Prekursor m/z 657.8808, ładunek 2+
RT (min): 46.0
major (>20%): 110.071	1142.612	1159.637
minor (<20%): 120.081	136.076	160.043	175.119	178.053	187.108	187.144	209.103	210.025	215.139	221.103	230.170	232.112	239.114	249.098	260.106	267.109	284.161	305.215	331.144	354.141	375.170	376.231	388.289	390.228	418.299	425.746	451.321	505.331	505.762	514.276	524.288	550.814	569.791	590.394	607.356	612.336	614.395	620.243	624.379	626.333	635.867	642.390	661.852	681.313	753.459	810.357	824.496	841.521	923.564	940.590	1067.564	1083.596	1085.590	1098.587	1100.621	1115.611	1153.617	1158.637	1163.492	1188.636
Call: TLC[Carbamidomethyl]VAYK[TMTpro]R [99%]
Molecular formula: C52[13C]7H100N14[15N]2O15S | Share of listed intensity explained: 18% | Cleavages seen: 5 of 7 | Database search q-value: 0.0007 | Residues whose order the peaks leave open: A5-K7
Fragment annotation:
m/z 175.119: y1+
m/z 187.144: a2+
m/z 1100.621: y6+
m/z 824.496: y4-NH3+
m/z 841.521: y4+
m/z 375.170: b3+
m/z 940.590: y5+
m/z 215.139: b2+
m/z 305.215: cleaved tag
m/z 136.076: imm Y
m/z 550.814: y6++
m/z 753.459: y3-NH3+
m/z 1083.596: y6-NH3+
m/z 607.356: y7++
m/z 923.564: y5-NH3+
m/z 590.394: y2-NH3+

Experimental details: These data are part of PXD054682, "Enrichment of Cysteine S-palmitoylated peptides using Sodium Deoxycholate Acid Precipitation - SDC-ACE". Species listed for the study: Acyrthosiphon pisum and Mus musculus. Carbonate membrane enrichment, NEM blocking of free cysteines, Lys-C/trypsin digestion, TMTpro labelling, SDC acid precipitation, DTT de-palmitoylation and iodoacetamide alkylation, high-pH RP fractionation into 20 fractions; nanoLC C18, Orbitrap Exploris 480, HCD. Sample conditions: material: tissue membrane protein fraction (pooled TMT mix of six tissues); tmt channels: kidney, heart, brain, liver, brown adipose tissue, white adipose tissue (2 replicates each), tissue mixture; extract: SDC-ACE enriched de-palmitoylated peptides; method: TMTpro labelling, high pH RP fractionation, Orbitrap Exploris 480, HCD; fraction: high pH fraction 05. The digestion used trypsin. For these spectra the fragmentation method was HCD.